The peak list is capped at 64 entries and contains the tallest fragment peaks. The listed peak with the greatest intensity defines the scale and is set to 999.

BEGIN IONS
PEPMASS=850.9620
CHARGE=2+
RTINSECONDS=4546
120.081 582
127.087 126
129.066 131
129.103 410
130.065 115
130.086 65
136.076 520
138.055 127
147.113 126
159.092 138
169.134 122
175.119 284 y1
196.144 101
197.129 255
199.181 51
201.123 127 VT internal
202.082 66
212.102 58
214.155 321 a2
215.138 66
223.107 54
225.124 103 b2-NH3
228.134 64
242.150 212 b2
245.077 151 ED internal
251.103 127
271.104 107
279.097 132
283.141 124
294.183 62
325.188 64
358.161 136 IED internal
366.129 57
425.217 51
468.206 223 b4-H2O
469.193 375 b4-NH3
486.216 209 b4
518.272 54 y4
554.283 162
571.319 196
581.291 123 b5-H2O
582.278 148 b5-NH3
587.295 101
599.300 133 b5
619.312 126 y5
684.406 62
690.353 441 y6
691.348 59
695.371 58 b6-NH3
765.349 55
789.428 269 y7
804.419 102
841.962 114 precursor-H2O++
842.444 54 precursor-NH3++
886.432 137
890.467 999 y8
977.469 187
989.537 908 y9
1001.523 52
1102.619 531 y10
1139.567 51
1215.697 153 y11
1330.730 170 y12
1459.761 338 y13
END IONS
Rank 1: QIEDLLVTVATTNQR
Match probability: 99%
Other candidates: none
Modifications: none
Chemical formula: C72H125N21O26
Error: -0.6 ppm
Explained intensity: 57%
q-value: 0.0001
Source protein: C1q domain-containing protein (DPMN_162616, A0A9D4IUK5)
Location: 52-66
Organism: Dreissena polymorpha
Order taken from the database: Q1-I2, T12-Q14

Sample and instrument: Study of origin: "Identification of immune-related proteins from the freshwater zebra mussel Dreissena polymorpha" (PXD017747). The sample derives from Dreissena polymorpha. Enzyme: trypsin. Run on Q Exactive HF.